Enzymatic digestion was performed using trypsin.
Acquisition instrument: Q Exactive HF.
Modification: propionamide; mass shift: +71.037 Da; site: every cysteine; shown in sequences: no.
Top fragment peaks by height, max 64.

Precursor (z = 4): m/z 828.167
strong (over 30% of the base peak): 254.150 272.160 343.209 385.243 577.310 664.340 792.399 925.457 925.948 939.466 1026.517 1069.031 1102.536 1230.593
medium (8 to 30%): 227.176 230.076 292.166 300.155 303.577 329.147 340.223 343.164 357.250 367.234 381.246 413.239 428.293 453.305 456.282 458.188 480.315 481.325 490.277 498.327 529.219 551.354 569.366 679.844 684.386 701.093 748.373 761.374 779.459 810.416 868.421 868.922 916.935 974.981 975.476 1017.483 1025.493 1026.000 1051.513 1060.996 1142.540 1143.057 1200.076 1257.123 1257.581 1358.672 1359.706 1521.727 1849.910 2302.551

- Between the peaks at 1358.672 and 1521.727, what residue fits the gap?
  Delta = 163.055; match: tyrosine (Y) (residue mass 163.063).

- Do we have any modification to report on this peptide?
  No.

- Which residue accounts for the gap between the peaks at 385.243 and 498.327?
  Observed difference: 113.084. Matching residue: leucine or isoleucine (L/I). Residue mass: 113.084.

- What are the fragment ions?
  227.176: int. LL; 230.076: int. ND; 254.150: b3-H2O; 272.160: b3; 292.166: int. YK; 300.155: int. LAD; 329.147: int. VND; 343.209: y3; 357.250: a4; 367.234: b4-H2O; 385.243: b4; 413.239: int. LLAD; 458.188: int. DIND; 480.315: b5-H2O; 490.277: y4; 498.327: b5; 551.354: b6-H2O; 569.366: b6; 577.310: y5; 664.340: y6; 679.844: y11++; 684.386: b7; 761.374: y12++; 779.459: b8-H2O; 792.399: y7; 868.421: y14++; 868.922: y14++ 13C; 916.935: y15-NH3++; 925.457: y15++; 939.466: y8; 974.981: y16++; 975.476: y16++ 13C; 1025.493: y17++; 1026.000: y17++ 13C; 1069.031: y18++; 1102.536: y9; 1142.540: y19++; 1200.076: y20++; 1230.593: y10; 1358.672: y11; 1521.727: y12; 1849.910: y15

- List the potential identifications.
  1) ATVLLADINDFSTVNDVYKQYFQSSFPAR [near certain]

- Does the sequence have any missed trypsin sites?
  The sequence shows 1: after K19.

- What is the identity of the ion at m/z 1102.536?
  Peak m/z 1102.536 -> y9: the last 9 residues (YFQSSFPAR), charge 1+.

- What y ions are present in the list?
  y3, y4, y5, y6, y7, y8, y9, y10, y11, y12, y14, y15, y16, y17, y18, y19 and y20.

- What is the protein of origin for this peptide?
  2-iminobutanoate/2-iminopropanoate deaminase (RIDA, Q3T114), residues 79 to 107.